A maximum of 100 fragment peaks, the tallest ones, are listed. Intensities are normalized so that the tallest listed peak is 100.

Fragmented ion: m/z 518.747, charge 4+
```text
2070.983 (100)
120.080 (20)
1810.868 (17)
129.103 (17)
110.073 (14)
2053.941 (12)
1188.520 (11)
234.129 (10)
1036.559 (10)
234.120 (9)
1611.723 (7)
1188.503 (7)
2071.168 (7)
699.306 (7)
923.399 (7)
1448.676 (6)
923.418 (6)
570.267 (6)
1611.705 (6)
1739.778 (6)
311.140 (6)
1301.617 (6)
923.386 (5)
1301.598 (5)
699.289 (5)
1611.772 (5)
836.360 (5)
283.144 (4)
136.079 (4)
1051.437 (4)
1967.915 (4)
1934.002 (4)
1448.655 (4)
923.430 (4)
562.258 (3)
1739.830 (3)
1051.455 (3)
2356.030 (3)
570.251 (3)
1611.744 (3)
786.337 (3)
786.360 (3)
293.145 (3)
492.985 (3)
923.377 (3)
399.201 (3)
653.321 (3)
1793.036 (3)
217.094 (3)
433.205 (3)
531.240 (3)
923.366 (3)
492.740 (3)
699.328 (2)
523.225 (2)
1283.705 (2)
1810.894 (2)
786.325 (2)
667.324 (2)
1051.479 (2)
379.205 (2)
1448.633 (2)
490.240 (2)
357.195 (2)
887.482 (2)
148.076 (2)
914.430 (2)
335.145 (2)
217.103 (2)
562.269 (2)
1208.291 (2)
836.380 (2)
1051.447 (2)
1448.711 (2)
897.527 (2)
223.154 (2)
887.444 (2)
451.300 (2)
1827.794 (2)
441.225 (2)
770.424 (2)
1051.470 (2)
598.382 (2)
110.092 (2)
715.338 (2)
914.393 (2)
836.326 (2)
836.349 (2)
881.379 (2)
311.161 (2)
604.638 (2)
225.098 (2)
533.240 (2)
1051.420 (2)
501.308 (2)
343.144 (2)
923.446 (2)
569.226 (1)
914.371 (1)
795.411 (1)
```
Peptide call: NFAKYFLHQSHEEREH (confidence 0.99)
Calculated monoisotopic mass: 2070.9660 Da | Matched intensity: 25% | Backbone bonds with an ion: 13 of 15 | Protein match: Ferritin heavy chain (FTH1, P02794) | Location: 51-66 | Order taken from the database: R14-H16
Fragment matches:
imm H	110.073
imm F	120.080
a2	234.120
y3	441.225
y15++++	490.240
y4	570.267
y15+++	653.321
y5	699.306
y6	836.360
y7	923.399
y8	1051.455
y9	1188.520
y10	1301.598
y11	1448.676
y12	1611.723
y13	1739.830
y14	1810.868

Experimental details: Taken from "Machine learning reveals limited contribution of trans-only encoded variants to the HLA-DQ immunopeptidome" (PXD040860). organism=Homo sapiens. The sample: run type: fraction series; strain: IHW09072; material: HLA-homozygous B lymphoblastoid cells; medium: RPMI with 15% fetal bovine serum and sodium pyruvate; extract: HLA-DQ-bound peptides (SPVL3 antibody affinity eluate); fraction: RP-HPLC fraction 21. No enzymatic digestion preceded the measurement of these peptides. Spectrometer: TripleTOF 5600.